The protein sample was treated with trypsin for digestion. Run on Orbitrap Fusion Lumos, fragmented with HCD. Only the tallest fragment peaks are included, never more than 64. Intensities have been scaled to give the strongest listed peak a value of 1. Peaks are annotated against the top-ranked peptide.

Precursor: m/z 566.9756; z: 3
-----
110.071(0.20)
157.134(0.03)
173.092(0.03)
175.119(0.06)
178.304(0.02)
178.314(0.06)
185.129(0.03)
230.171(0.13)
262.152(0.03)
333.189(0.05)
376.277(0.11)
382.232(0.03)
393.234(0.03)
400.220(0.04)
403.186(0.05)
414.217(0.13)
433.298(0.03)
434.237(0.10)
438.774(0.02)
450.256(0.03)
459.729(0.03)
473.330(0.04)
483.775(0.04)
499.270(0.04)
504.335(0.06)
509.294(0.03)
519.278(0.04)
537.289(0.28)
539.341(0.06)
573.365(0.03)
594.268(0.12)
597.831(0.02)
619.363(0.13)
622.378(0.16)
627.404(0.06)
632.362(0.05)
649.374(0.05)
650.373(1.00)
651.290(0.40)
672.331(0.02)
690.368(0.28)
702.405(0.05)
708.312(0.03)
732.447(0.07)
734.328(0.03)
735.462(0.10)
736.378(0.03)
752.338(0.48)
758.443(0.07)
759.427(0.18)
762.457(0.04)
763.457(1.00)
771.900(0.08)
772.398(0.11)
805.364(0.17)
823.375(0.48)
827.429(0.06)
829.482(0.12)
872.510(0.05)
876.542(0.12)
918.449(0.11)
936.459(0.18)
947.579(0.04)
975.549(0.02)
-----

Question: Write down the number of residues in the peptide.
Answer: The peptide is 14 residues long.

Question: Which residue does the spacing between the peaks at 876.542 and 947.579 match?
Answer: For a gap of 71.037, the match is alanine (A), with residue mass 71.037.

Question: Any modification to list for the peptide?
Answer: Yes, the peptide carries a TMT 6/10/11-plex tag on the N-terminus and carbamidomethylation on C10.

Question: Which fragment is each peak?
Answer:
y1	175.119
y2	262.152
y3	333.189
y4	434.237
y5	594.268
y6	651.290
y7	752.338
y8	823.375
y9	936.459
b1	393.234
b2	450.256
b3	537.289
b4	650.373
b5	763.457
b6	876.542
b7	947.579
y7-H2O	734.328
y8-H2O	805.364
y8-H2O^2	403.186
y9-H2O	918.449
y9-H2O^2	459.729
b3-H2O	519.278
b4-H2O	632.362
a3	509.294
a4	622.378
a5	735.462
IA-CO internal	157.134
AT internal	173.092
IA internal	185.129
whole tag	230.171

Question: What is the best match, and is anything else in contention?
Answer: [TMT6plex]-YGSLIIATGC[Carbamidomethyl]TASR [0.99]

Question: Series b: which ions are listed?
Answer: b1, b2, b3, b4, b5, b6 and b7.

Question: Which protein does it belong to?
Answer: Monodehydroascorbate reductase, chloroplastic/mitochondrial (MDAR5, P92947), residues 172 to 185; it is shared, with other genes numbering 3.